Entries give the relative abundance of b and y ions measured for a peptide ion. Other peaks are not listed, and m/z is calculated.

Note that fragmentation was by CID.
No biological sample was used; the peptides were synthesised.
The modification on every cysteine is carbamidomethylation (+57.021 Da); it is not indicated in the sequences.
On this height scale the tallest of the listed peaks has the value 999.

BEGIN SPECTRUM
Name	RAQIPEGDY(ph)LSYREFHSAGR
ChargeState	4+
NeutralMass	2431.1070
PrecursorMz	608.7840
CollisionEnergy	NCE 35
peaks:
    228.146,30 <b2>
    235.148,20 <b4++>
    264.138,20 <y5++>
    283.674,10 <b5++>
    303.178,40 <y3>
    320.498,10 <y8+++>
    337.672,110 <y6++>
    348.195,30 <b6++>
    356.204,120 <b3>
    374.853,20 <y9+++>
    390.210,160 <y4>
    402.193,20 <y7++>
    403.863,20 <y10+++>
    434.220,30 <b8++>
    441.558,290 <y11+++>
    469.288,589 <b4>
    480.244,90 <y8++>
    522.568,170 <y12+++>
    527.268,70 <y5>
    543.919,120 <b13+++>
    555.734,120 <b9++>
    560.910,80 <y13+++>
    561.776,100 <y9++>
    566.341,50 <b5>
    579.918,500 <y14+++>
    586.933,170 <b14+++>
    622.932,70 <y15+++>
    655.792,999 <b11++>
    661.834,120 <y11++>
    674.337,30 <y6>
    681.642,80 <b16+++>
    692.977,20 <y17+++>
    695.383,130 <b6>
    710.653,30 <b17+++>
    734.332,30 <b18+++>
    735.664,20 <y18+++>
    737.324,20 <b12++>
    752.405,60 <b7>
    753.339,50 <b19+++>
    759.343,20 <y19+++>
    783.348,120 <y12++>
    803.379,30 <y7>
    815.375,30 <b13++>
    840.862,100 <y13++>
    867.432,40 <b8>
    869.373,390 <y14++>
    879.896,250 <b14++>
    933.894,100 <y15++>
    953.430,100 <b15++>
    959.481,10 <y8>
    982.420,240 <y16++>
    1110.462,30 <b9>
END SPECTRUM

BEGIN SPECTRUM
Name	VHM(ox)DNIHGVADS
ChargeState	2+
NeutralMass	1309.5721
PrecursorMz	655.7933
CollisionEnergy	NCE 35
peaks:
    221.077,541 <y2>
    237.135,250 <b2>
    293.135,42 <y6++>
    384.170,83 <b3>
    448.204,166 <y5>
    460.706,333 <b8++>
    499.197,125 <b4>
    510.240,500 <b9++>
    545.759,583 <b10++>
    585.263,166 <y6>
    603.272,999 <b11++>
    606.259,583 <y11++>
    613.240,83 <b5>
    726.324,125 <b6>
    812.390,83 <y8>
    863.383,291 <b7>
    920.404,42 <b8>
    927.417,125 <y9>
    1019.473,83 <b9>
    1074.452,375 <y10>
END SPECTRUM

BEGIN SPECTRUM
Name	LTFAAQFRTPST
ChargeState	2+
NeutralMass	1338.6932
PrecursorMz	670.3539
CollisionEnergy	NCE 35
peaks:
    207.098,10 <y2>
    215.139,20 <b2>
    304.150,370 <y3>
    362.207,40 <b3>
    405.198,350 <y4>
    418.717,40 <y7++>
    433.245,150 <b4>
    454.235,40 <y8++>
    468.259,10 <b8++>
    504.282,210 <b5>
    518.782,20 <b9++>
    561.299,679 <y5>
    563.288,400 <y10++>
    567.309,80 <b10++>
    610.825,360 <b11++>
    613.812,260 <y11++>
    632.340,290 <b6>
    708.367,909 <y6>
    779.409,210 <b7>
    836.426,649 <y7>
    907.463,529 <y8>
    935.510,589 <b8>
    978.500,280 <y9>
    1036.557,999 <b9>
    1125.569,150 <y10>
    1220.642,10 <b11>
END SPECTRUM

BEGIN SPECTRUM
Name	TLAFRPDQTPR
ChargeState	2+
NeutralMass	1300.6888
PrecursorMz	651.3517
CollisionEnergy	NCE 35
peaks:
    215.139,40 <b2>
    272.172,30 <y2>
    286.176,30 <b3>
    343.703,20 <b6++>
    373.219,20 <y3>
    435.233,20 <y7++>
    465.246,20 <b8++>
    501.278,789 <y4>
    508.767,20 <y8++>
    544.286,40 <y9++>
    589.346,90 <b5>
    616.305,70 <y5>
    713.358,210 <y6>
    801.425,999 <b7>
    929.484,30 <b8>
    1030.532,90 <b9>
    1127.584,10 <b10>
END SPECTRUM

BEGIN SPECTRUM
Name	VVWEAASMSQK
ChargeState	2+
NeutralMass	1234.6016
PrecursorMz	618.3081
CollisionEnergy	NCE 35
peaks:
    199.144,60 <b2>
    275.171,20 <y2>
    362.203,230 <y3>
    385.223,60 <b3>
    493.244,150 <y4>
    514.266,120 <b4>
    519.240,999 <y9++>
    568.774,40 <y10++>
    580.276,350 <y5>
    585.303,280 <b5>
    651.313,300 <y6>
    656.340,210 <b6>
    722.350,290 <y7>
    743.372,80 <b7>
    851.393,170 <y8>
    874.413,90 <b8>
    961.445,30 <b9>
    1037.472,400 <y9>
    1089.503,40 <b10>
END SPECTRUM

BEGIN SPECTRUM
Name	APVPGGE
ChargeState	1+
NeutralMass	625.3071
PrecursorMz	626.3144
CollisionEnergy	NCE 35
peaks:
    262.103,30 <y3>
    268.166,10 <b3>
    359.156,999 <y4>
    458.225,90 <y5>
    479.261,30 <b6>
END SPECTRUM